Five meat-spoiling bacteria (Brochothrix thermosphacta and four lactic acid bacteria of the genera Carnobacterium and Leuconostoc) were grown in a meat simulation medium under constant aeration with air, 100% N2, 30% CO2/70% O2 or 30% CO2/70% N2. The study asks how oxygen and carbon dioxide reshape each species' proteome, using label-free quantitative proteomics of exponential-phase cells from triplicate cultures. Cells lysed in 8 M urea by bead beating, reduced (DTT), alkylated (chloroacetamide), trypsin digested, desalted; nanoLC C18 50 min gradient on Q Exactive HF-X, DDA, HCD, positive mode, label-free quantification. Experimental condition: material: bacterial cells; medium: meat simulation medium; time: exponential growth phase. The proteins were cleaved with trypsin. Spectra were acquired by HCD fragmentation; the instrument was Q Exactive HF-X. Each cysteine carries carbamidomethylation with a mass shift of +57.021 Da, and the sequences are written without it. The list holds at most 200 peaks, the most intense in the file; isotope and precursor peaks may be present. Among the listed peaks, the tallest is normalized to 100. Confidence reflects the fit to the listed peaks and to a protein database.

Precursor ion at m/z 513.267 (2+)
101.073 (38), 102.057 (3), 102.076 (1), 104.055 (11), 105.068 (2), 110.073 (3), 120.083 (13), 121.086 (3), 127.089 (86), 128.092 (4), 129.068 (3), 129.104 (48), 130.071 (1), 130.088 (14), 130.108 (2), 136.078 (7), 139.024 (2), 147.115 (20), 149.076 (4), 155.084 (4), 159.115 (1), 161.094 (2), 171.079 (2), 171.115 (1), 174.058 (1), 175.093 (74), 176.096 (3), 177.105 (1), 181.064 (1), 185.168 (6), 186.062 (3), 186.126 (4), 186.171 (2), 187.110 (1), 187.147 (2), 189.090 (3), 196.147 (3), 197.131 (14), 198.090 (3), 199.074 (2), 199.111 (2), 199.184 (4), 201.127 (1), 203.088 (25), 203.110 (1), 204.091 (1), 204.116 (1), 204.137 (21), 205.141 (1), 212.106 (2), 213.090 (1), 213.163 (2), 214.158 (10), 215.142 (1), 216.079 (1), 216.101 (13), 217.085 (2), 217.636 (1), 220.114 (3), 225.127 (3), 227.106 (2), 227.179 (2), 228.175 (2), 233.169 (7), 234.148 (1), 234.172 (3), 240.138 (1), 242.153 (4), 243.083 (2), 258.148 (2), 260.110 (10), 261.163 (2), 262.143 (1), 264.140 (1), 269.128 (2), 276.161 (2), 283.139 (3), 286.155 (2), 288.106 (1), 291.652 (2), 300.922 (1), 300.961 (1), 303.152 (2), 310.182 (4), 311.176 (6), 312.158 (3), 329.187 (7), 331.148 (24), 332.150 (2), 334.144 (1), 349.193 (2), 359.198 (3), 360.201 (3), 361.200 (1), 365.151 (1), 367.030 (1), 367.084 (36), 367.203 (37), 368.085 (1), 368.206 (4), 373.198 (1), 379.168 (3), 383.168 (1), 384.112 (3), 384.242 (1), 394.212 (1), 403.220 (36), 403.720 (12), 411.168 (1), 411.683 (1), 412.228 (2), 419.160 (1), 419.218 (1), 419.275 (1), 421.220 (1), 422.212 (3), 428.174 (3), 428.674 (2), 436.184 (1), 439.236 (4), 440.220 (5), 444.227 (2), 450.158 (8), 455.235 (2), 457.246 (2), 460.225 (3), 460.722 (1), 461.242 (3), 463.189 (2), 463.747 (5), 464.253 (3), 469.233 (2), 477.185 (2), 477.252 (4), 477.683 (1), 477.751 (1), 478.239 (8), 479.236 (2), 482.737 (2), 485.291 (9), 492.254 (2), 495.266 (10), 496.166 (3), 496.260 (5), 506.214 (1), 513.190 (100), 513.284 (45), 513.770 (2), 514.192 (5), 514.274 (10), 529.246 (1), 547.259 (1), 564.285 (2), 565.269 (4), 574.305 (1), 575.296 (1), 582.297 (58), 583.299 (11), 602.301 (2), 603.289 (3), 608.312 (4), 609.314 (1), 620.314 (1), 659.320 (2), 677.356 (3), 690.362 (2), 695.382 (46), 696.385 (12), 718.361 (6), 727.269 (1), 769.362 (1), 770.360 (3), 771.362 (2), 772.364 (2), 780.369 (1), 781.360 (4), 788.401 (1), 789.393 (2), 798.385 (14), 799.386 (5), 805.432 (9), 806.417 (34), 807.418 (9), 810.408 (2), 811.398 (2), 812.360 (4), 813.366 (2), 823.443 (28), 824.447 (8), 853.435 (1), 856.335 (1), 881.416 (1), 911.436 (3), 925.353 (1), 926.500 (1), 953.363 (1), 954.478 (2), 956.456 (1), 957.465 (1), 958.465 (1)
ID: AMQISQYGK
ID confidence: 99%
Next best: nothing close
PTMs: none
Theoretical neutral mass: 1024.5012 Da
Explained intensity: 53%
Bond coverage: 8 of 8
Labelled peaks:
  175.093 a2+
  582.297 y5+
  129.104 y1-H2O+
  695.382 y6+
  101.073 Imm-Q
  367.203 y3+
  403.220 y7-H2O++
  806.417 y7-NH3+
  823.443 y7+
  203.088 b2+
  331.148 b3+
  204.137 y2+
  147.115 y1+
  130.088 y1-NH3+
  216.101 int SQ
  403.720 y7-H2O++ M+1
  696.385 y6+ M+1
  104.055 Imm-M
  583.299 y5+ M+1
  495.266 y4+
  260.110 int MQ
  214.158 int QI-CO
  805.432 y7-H2O+
  807.418 y7-NH3+ M+1
  824.447 y7+ M+1
  478.239 y4-NH3+
  136.078 Imm-Y
  329.187 int QIS
  311.176 int QIS-H2O
  368.206 y3+ M+1
  242.153 int QI
  477.252 y4-H2O+
  186.126 y2-H2O+
  565.269 y5-NH3+
  283.139 y5-NH3++
  176.096 a2+ M+1
  379.168 int SQY
  198.090 int SQ-H2O
  469.233 y8-NH3++
  291.652 y5++
  457.246 int QISQ
  492.254 int ISQY
  303.152 a3+
  332.150 b3+ M+1
  130.108 y1-H2O+ M+1
  564.285 y5-H2O+
  954.478 y8+
  349.193 y3-H2O+
  412.228 y7++
  204.091 b2+ M+1
  102.076 Imm-Q M+1
  201.127 int IS
  187.110 y2-NH3+
  205.141 y2+ M+1
  373.198 int MQI